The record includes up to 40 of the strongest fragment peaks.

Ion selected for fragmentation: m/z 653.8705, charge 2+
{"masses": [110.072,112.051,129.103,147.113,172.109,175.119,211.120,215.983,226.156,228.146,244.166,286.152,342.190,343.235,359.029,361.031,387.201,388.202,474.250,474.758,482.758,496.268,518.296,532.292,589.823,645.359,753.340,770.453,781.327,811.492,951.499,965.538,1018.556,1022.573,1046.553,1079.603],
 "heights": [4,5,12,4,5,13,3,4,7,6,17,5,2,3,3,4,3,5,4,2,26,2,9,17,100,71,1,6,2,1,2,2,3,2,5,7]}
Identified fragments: 129.103 -> y1-H2O, 147.113 -> y1, 211.120 -> b2-NH3, 226.156 -> y2-H2O, 228.146 -> b2, 244.166 -> y2, 342.190 -> b4, 343.235 -> y3, 474.250 -> b10-NH3²⁺, 482.758 -> b10²⁺, 496.268 -> b6, 532.292 -> b11²⁺, 645.359 -> precursor-NH3²⁺, 1022.573 -> y10, 1046.553 -> b11-NH3, 1079.603 -> y11
Best match: GR[+14.0157]GGPGPSQRVPK
Match confidence: 0.90
Formula: C55H95N21O16
Calculated monoisotopic mass: 1305.7266 Da
Precursor error: -0.1 ppm
Cleavages seen: 7 of 12
Neutral mass: 1305.726 Da

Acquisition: Species: Mus musculus. Experimental condition: material: nuclear extract; extract: GFP-trap immunoprecipitate. The enzyme used for digestion was trypsin. The instrument in this experiment was Q Exactive HF-X; ions were fragmented by HCD.